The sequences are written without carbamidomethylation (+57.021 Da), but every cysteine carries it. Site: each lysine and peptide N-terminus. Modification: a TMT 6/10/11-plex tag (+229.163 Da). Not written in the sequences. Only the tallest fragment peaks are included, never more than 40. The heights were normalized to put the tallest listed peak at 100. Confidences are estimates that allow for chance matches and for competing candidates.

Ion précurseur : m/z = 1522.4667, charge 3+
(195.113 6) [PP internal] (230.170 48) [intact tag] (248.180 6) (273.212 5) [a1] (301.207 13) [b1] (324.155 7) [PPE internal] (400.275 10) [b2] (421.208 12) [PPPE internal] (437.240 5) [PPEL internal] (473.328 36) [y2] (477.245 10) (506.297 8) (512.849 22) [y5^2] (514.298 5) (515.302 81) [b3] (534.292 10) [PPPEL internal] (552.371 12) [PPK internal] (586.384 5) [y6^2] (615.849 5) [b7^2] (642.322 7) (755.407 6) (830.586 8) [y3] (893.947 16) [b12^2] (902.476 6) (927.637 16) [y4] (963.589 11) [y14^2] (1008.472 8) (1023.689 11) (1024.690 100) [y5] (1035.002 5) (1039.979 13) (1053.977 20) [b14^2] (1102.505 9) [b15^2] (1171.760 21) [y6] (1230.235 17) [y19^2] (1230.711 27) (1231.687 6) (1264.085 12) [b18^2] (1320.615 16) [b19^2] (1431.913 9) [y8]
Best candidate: AVDPTCKPSPCDCCPPPELPGGPSVFIFPPKPK (confidence 90%)
Modifications: only the fixed ones | Chemical formula: C195[13C]16H330N44[15N]4O55S4 | Calculated monoisotopic mass: 4564.3802 Da | Share of listed intensity explained: 82% | Observed mass: 4564.378 Da | Order not shown by the fragments: P4-K7, P8-D12, P16-E18, P20-V25, F26-I27, P32-K33

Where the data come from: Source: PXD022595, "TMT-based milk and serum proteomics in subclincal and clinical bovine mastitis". Source organism: Bos taurus. Recorded for this sample: material: serum. The proteins underwent trypsin digestion. These spectra were measured on Q Exactive.